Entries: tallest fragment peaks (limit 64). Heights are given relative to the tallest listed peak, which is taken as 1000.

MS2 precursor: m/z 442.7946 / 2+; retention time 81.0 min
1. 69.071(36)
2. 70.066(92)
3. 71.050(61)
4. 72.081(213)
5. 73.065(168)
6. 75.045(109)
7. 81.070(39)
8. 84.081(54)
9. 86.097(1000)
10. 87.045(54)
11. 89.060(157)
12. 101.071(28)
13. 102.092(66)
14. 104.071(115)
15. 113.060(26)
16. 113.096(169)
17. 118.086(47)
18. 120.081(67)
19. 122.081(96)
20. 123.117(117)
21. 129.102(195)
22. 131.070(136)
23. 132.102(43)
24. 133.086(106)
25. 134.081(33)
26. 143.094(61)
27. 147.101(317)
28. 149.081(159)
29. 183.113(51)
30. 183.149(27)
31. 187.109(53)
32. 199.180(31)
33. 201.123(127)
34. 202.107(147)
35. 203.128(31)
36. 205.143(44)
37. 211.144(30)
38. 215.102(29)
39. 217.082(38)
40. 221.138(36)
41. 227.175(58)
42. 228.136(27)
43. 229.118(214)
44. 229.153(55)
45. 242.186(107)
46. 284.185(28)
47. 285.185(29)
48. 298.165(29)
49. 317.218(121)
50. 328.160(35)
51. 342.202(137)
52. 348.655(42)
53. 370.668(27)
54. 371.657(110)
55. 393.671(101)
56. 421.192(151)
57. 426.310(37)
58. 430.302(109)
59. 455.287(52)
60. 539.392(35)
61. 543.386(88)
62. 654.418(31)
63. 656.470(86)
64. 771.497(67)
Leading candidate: IDIILLKG, probability 45% or IDILLKAV, probability 35% or LDLLGKLL, probability 5%
Different peptides fit this precursor.
Neutral mass: 883.575 Da
Peak identities for the first candidate:
| m/z | ion |
|---|---|
| 84.081 | imm(K-NH3) |
| 86.097 | imm(L/I) |
| 187.109 | y2-NH3 |
| 201.123 | a2 |
| 229.118 | b2 |
| 317.218 | y3 |
| 342.202 | b3 |
| 430.302 | y4 |
| 455.287 | b4 |
| 543.386 | y5 |
| 656.470 | y6 |
| 771.497 | y7 |

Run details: The sample was taken from Homo sapiens. The sample: strain: HMy2.C1R transfected with HLA-B*40:02; material: B lymphoblastoid cells; extract: HLA class I-bound peptides (W6/32 immunoaffinity, acid elution). Take into account that no protease digestion was applied to these peptides. Recorded with HCD fragmentation (instrument: Q Exactive).